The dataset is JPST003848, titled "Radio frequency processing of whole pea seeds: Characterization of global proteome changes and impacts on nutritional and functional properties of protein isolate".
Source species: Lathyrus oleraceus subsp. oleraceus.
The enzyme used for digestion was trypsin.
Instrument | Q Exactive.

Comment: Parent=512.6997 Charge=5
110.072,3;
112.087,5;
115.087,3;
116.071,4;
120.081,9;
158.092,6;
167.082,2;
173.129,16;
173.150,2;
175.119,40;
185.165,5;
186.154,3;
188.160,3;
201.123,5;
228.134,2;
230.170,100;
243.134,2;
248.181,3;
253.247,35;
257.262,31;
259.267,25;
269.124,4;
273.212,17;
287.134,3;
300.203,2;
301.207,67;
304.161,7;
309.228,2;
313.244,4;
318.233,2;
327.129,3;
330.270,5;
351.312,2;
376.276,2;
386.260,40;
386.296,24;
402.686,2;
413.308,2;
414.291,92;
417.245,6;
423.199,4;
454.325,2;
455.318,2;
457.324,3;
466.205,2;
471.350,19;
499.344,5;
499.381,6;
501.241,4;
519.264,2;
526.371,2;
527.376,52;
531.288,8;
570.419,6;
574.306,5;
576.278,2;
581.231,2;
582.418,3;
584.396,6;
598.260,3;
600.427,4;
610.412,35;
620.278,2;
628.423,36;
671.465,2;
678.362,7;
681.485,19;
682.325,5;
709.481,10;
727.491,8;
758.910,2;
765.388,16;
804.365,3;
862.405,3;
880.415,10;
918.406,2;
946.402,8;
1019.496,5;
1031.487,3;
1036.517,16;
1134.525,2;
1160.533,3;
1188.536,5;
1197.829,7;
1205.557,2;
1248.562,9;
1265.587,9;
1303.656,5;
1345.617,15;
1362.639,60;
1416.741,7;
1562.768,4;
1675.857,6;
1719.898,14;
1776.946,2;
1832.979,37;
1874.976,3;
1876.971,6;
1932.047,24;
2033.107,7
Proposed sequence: [TMT6plex]-AILTVLK[TMT6plex]PNDRDSFNLER
Probability: 99%
Chemical formula: C108[13C]8H193N29[15N]2O33
Calculated mass: 2558.4586 Da
Intensity explained: 73%
Backbone bonds with an ion: 17 of 17
Observed mass: 2558.462 Da
What each peak is: {"immonium R-NH3": 112.09, "immonium F": 120.08, "y1-NH3": 158.09, "internal TV-CO": 173.13, "y1": 175.12, "internal TV": 201.12, "internal NL": 228.13, "intact tag": 230.17, "internal LE": 243.13, "a1": 273.21, "y2-NH3": 287.13, "b1": 301.21, "y2": 304.16, "internal PND": 327.13, "a2": 386.30, "b2": 414.29, "y3": 417.25, "internal K[TMT6plex]P": 455.32, "internal LK[TMT6plex]": 471.35, "a3": 499.38, "b3": 527.38, "y4": 531.29, "internal VLK[TMT6plex]": 570.42, "y9++": 576.28, "internal PNDRD": 598.26, "a4": 600.43, "b4-H2O": 610.41, "b4": 628.42, "internal TVLK[TMT6plex]": 671.47, "y5": 678.36, "b5-H2O": 709.48, "b5": 727.49, "y6": 765.39, "y7-H2O": 862.41, "y7": 880.42, "y8-NH3": 1019.50, "y8": 1036.52, "y9-NH3": 1134.53, "b7": 1197.83, "y10-NH3": 1248.56, "y10": 1265.59, "y11-NH3": 1345.62, "y11": 1362.64, "y12": 1719.90, "y13": 1832.98, "y14": 1932.05, "y15": 2033.11}